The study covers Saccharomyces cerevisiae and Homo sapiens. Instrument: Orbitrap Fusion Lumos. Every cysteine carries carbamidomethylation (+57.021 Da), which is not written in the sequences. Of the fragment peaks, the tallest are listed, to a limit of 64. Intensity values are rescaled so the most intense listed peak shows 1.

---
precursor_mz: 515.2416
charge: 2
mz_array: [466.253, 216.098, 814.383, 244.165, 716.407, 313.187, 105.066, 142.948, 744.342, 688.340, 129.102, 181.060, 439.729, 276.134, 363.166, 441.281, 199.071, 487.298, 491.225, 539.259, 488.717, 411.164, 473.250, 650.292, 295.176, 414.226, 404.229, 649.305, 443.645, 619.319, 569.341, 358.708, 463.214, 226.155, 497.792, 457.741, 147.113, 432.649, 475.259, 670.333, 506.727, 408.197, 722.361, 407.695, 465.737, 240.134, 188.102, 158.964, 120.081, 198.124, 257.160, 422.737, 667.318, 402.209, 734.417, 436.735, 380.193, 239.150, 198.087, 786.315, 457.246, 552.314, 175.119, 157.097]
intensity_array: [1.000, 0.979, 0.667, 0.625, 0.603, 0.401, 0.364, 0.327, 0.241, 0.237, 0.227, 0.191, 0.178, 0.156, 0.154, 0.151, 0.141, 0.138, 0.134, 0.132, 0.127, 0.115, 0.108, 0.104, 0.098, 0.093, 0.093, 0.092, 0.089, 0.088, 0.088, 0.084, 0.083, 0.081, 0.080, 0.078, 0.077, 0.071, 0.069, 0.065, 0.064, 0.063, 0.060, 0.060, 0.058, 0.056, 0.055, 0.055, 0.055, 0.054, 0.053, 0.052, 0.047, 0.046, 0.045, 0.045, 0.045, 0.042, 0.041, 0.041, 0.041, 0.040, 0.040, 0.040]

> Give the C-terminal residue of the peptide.
Lysine, symbol K.

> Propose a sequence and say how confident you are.
#1 SQFQKS(ph)PK - 0.99

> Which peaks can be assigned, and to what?
120.081 = imm. F | 129.102 = y1-H2O | 147.113 = y1 | 188.102 = a2 | 198.087 = b2-H2O | 199.071 = b2-NH3 | 216.098 = b2 | 226.155 = y2-H2O | 244.165 = y2 | 257.160 = int. QK | 276.134 = int. QF | 313.187 = y3-H3PO4 | 358.708 = y6-H3PO4++ | 363.166 = b3 | 404.229 = int. FQK | 407.695 = y6++ | 411.164 = y3 | 422.737 = y7-H3PO4++ | 441.281 = y4-H3PO4 | 463.214 = y7-NH3++ | 466.253 = p-H3PO4++ | 491.225 = b4 | 506.727 = p-NH3++ | 539.259 = y4 | 569.341 = y5-H3PO4 | 619.319 = b5 | 649.305 = y5-H2O | 650.292 = y5-NH3 | 667.318 = y5 | 688.340 = b6-H3PO4 | 716.407 = y6-H3PO4 | 786.315 = b6 | 814.383 = y6